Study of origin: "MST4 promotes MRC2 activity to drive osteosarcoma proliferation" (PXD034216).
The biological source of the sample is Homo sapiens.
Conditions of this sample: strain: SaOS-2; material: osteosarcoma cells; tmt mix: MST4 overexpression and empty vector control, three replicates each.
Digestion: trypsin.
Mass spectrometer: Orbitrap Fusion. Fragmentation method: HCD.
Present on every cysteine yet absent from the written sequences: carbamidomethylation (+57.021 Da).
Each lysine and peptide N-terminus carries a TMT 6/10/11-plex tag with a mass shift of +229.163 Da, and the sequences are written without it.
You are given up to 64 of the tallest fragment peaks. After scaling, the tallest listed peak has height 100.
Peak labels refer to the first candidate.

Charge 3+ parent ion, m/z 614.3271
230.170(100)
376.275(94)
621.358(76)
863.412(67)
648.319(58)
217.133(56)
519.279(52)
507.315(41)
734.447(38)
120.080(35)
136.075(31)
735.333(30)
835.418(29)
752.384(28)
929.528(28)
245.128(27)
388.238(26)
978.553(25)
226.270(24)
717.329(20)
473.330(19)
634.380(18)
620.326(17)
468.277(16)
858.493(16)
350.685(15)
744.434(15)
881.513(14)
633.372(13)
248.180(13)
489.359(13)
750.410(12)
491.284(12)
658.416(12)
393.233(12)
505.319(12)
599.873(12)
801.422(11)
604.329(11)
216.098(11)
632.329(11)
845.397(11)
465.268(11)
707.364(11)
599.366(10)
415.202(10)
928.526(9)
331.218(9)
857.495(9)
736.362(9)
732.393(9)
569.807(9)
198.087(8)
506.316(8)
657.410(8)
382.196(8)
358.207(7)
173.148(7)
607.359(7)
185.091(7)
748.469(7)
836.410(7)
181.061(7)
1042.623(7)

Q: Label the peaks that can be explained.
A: Imm-F = 120.080 | int SQ-H2O = 198.087 | int SQ = 216.098 | int PF-CO = 217.133 | whole tag = 230.170 | int PF = 245.128 | b1 = 331.218 | y1 = 376.275 | b2 = 388.238 | a3 = 491.284 | y2 = 507.315 | b3 = 519.279 | y3-NH3 = 604.329 | a4 = 620.326 | y3 = 621.358 | b4 = 648.319 | y4 = 734.447 | a6 = 835.418 | b6-H2O = 845.397 | b6 = 863.412 | y5 = 881.513

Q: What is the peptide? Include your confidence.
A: TGMESQPFLNMK
Posterior probability: 99%
Competing matches: none

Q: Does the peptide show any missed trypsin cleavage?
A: No site was missed.